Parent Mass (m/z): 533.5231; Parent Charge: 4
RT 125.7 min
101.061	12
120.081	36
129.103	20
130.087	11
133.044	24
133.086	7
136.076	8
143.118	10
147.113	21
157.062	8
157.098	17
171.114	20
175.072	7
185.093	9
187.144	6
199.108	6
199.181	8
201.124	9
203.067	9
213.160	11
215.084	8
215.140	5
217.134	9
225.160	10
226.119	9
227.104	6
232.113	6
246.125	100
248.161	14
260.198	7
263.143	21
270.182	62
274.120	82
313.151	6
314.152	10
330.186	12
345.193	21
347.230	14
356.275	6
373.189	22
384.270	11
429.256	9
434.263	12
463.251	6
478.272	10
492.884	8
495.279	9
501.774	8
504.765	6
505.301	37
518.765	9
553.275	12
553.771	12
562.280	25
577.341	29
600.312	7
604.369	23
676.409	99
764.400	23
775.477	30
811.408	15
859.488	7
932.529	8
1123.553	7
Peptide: SDLQRPNPQSPFC[Carbamidomethyl]VASSLK
Confidence in the match: confident
Alternatives: n/a
Modifications: carbamidomethylation on C13
Formula: C91H147N27O30S
Theoretical neutral mass: 2130.0528 Da
Precursor mass error: +4.9 ppm
Order not shown by the fragments: S1-D2, L3-R5, P6-N7, P8-Q9, P11-F12
Interpreted peaks:
m/z 120.081: F immonium
m/z 129.103: y1-18
m/z 130.087: y1-17
m/z 133.044: C(cam) immonium
m/z 147.113: y1
m/z 175.072: a2
m/z 203.067: b2
m/z 260.198: y2
m/z 313.151: int(PQS)
m/z 347.230: y3
m/z 434.263: y4
m/z 504.765: y9^2
m/z 505.301: y5
m/z 518.765: b9^2
m/z 553.275: b10-18^2
m/z 553.771: b10-17^2
m/z 562.280: b10^2
m/z 600.312: b5
m/z 604.369: y6
m/z 764.400: y7
m/z 811.408: b7
m/z 1123.553: b10

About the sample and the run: Species of origin: Homo sapiens. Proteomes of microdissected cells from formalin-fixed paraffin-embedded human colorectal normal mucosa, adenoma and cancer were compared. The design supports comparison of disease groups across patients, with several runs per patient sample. Experimental condition: material: colorectal tissue, microdissected cells (FFPE); clinical group: cancer. Digestion of the proteins employed trypsin. Fragment ions were generated by HCD.